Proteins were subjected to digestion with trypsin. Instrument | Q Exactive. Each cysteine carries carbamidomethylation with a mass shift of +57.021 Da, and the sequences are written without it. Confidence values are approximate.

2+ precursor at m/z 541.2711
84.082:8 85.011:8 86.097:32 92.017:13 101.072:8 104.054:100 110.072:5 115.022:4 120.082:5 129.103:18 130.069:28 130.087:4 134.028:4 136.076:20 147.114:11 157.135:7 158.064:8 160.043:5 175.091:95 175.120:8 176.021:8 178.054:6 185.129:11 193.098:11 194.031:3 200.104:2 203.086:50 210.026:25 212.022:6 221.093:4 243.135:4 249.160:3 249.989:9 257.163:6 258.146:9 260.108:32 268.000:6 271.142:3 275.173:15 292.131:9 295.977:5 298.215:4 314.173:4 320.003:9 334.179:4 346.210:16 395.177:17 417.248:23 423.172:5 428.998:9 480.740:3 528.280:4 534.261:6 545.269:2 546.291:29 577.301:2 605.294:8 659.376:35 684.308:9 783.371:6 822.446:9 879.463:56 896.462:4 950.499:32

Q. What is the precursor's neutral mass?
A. 1080.528 Da, found by subtracting 1.00728 from the m/z and multiplying the difference by 2.

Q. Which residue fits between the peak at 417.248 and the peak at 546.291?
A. The match is glutamate (E): gap 129.043, residue mass 129.043.

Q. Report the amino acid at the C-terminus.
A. It is lysine (K).

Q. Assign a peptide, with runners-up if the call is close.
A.
#1 MAGYIEAAQK - very strong

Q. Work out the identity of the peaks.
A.
84.082,imm K-NH3
86.097,imm L/I
101.072,imm Q
104.054,imm M
129.103,y1-H2O
130.087,y1-NH3
136.076,imm Y
147.114,y1
175.091,a2
193.098,int GY-CO
200.104,int AQ
203.086,b2
221.093,int GY
243.135,int IE
257.163,y2-H2O
258.146,y2-NH3
260.108,b3
271.142,int AAQ
275.173,y2
292.131,int AGY
314.173,int IEA
334.179,int GYI
346.210,y3
395.177,a4
417.248,y4
423.172,b4
528.280,y5-H2O
546.291,y5
659.376,y6
822.446,y7
879.463,y8
950.499,y9